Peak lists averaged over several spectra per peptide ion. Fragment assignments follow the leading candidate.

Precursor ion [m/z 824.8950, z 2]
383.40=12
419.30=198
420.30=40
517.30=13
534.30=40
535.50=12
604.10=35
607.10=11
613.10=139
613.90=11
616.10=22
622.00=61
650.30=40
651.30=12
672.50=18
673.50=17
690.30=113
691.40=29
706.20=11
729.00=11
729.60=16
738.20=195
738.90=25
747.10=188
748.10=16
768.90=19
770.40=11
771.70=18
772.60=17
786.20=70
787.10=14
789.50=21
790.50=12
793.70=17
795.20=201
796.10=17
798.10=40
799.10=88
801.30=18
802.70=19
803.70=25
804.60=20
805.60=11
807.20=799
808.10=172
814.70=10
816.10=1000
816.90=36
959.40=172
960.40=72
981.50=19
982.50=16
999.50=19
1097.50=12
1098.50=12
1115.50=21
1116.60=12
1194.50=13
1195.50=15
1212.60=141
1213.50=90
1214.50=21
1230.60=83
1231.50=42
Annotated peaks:
mz,ion
419.30,y(3)
534.30,y(4)
690.30,y(5)
622.00,y(10)^2+
650.30,b(6)
959.40,b(9)
1115.50,b(10)
1230.60,b(11)
613.10,y(10)-18^2+
1212.60,b(11)-18
816.10,prec-18^2+
420.30,y(3) 13C
651.30,b(6) 13C
691.40,y(5) 13C
960.40,b(9) 13C
1116.60,b(10) 13C
1231.50,b(11) 13C
Shortlist:
1) GYGESRPPDRDFPR: very strong, 99%
Chemical formula: C71H105N23O23; Calculated mass: 1647.7754 Da; Bonds covered: 5 of 13

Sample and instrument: Origin (species): Rattus norvegicus. Tandem mass spectra were obtained by CID. Fragments were measured at unit resolution, so match them within 0.5 m/z.